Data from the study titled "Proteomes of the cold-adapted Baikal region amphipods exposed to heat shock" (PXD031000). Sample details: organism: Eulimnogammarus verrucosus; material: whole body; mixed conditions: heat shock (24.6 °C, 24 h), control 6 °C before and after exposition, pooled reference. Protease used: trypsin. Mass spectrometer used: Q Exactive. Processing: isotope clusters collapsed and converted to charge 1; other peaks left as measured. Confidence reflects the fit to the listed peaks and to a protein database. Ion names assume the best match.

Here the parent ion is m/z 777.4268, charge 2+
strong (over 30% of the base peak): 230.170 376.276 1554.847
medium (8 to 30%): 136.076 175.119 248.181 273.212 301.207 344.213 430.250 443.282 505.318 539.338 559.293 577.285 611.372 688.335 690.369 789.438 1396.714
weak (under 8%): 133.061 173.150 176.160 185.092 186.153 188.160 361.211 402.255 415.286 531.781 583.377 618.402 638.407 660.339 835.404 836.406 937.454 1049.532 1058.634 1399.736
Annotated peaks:
m/z 376.276: y1
m/z 505.318: y2
m/z 618.402: y3
m/z 301.207: b1
m/z 430.250: b2
m/z 559.293: b3
m/z 688.335: b4
m/z 835.404: b5
m/z 1049.532: b7
m/z 273.212: a1
m/z 402.255: a2
m/z 660.339: a4
m/z 230.170: cleaved tag
Plausible peptides:
  (tmt)-AEEEFTIEK(tmt), probability 99%
Elemental formula: C64[13C]8H114N12[15N]2O23 | Calculated mass: 1552.8390 Da | Error: +0.0 ppm | Matched intensity: 44% | Order not shown by the fragments: none